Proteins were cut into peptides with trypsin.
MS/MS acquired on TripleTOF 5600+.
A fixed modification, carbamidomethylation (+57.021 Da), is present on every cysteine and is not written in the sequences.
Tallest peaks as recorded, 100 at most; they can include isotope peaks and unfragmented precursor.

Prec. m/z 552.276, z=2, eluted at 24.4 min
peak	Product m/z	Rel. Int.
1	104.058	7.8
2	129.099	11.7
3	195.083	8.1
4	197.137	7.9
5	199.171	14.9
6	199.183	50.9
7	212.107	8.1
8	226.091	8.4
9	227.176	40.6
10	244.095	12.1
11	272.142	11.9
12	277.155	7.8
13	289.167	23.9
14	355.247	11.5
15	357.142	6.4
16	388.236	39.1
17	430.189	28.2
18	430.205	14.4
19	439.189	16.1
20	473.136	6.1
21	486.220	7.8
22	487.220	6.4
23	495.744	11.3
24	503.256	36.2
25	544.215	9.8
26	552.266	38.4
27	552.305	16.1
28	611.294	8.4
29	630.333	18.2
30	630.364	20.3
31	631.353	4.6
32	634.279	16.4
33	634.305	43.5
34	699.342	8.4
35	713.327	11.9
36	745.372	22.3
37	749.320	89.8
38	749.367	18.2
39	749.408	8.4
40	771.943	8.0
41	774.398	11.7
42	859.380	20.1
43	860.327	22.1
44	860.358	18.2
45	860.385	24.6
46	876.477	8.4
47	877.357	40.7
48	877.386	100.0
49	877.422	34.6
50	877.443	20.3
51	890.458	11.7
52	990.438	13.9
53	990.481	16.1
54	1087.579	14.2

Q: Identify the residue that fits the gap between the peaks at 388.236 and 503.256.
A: Taking the difference yields 115.020, in agreement with aspartate (D), residue mass 115.027.

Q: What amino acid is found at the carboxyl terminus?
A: R = arginine.

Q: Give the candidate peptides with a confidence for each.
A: LLQDMDVNR
Confidence in the match: 0.99

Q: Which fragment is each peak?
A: 199.183: a2, 227.176: b2, 244.095: QD internal, 272.142: y2-NH3, 289.167: y2, 388.236: y3, 430.189: y7-H2O^2, 439.189: y7^2, 495.744: y8^2, 503.256: y4, 634.305: y5, 749.320: y6, 859.380: y7-H2O, 860.358: y7-NH3, 877.386: y7, 990.481: y8

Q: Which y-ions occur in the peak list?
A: y2, y3, y4, y5, y6, y7 and y8.